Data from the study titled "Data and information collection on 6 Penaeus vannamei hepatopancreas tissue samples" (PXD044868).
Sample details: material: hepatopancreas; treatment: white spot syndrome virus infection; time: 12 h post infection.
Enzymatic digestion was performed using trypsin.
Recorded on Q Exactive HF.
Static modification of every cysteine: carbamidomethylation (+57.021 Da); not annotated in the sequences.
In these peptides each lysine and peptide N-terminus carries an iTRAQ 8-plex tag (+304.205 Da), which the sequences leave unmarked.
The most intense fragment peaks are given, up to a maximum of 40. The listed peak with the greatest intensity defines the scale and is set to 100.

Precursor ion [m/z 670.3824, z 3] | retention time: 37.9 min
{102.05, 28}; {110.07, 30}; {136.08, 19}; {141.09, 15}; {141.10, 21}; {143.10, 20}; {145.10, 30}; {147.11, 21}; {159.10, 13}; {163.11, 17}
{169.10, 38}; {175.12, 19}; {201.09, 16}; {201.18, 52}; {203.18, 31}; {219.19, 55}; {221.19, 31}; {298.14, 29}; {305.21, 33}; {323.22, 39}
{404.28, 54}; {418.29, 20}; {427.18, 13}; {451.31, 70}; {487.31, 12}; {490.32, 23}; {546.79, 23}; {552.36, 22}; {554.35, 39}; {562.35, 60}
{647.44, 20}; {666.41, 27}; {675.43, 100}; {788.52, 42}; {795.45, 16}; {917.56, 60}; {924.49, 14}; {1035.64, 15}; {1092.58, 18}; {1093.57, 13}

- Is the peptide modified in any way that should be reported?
  None.

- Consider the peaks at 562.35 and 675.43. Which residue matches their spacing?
  The separation is 113.08, consistent with leucine or isoleucine (L/I) at residue mass 113.08.

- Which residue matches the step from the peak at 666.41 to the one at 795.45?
  Difference 129.04, in line with glutamate (E) (residue mass 129.04).

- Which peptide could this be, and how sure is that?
  - VTGIIEPAEENTK [0.99]

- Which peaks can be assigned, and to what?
  m/z 451.31: y1 +K
m/z 552.36: y2 +T
m/z 666.41: y3 +N
m/z 795.45: y4 +E
m/z 924.49: y5 +E
m/z 1092.58: y7 +PA
m/z 546.79: y7^2+
m/z 404.28: b1 +V
m/z 562.35: b3 +TG
m/z 675.43: b4 +I
m/z 788.52: b5 +I
m/z 917.56: b6 +E
m/z 487.31: b2-18
m/z 647.44: a4
m/z 141.10: int PA-28
m/z 169.10: int PA
m/z 201.09: int AE
m/z 298.14: int EPA
m/z 427.18: int EPAE
m/z 102.05: immonium E

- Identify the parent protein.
  Elongation factor G, mitochondrial (C7M84_002474, A0A3R7PPR6), residues 543 to 555.

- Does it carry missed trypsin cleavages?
  Missed cleavages: none.